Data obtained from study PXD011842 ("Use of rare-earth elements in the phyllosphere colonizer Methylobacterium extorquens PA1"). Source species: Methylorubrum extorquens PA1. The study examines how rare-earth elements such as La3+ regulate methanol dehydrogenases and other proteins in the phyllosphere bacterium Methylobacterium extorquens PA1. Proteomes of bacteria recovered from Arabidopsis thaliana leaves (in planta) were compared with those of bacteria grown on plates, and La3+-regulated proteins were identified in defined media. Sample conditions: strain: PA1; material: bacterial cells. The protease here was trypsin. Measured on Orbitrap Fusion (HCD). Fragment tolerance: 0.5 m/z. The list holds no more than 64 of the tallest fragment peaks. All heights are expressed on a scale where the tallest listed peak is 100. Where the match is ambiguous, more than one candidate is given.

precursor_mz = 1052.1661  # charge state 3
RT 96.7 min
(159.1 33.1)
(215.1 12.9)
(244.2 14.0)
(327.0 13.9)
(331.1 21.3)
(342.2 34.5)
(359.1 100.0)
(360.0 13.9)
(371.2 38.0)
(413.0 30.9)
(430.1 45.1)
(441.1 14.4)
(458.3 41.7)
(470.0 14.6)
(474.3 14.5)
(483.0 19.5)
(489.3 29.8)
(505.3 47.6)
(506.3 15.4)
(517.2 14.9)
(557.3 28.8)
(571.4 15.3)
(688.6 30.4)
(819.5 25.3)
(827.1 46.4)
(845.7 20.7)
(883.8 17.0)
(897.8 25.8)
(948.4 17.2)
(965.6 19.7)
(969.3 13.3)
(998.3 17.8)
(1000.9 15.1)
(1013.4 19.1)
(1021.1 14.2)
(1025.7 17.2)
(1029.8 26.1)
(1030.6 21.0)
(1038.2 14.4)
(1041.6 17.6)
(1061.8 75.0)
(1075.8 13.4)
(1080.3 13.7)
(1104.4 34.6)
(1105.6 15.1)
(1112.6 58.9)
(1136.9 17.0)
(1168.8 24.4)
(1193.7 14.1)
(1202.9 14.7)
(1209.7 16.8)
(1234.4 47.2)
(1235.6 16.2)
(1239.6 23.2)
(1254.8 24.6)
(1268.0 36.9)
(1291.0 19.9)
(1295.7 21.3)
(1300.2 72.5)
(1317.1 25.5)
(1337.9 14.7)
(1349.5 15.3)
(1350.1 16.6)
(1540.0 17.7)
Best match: WGDVVMMLTPDELQGDIYKESLEPNM[+15.9949]K, probability 90%
Chemical formula: C138H216N32O46S3
Mass error: +1.8 ppm
Bonds covered: 11 of 26
From protein: Ketol-acid reductoisomerase (NADP(+)) (ilvC, A9VZF3)
Location: 73-99
Precursor neutral mass: 3153.476 Da
Fragment ions: {"b3": 359.1, "y18^2": 1061.8, "y4": 505.3, "y21^2": 1234.4, "b4": 458.3, "imm W": 159.1, "b6": 688.6, "b5": 557.3, "b7": 819.5, "y10": 1254.8, "y20^2": 1168.8, "a3": 331.1, "y17^2": 1013.4, "y13": 1540.0, "y4 iso1": 506.3, "y23^2": 1349.5, "b2": 244.2, "b3 iso1": 360.0}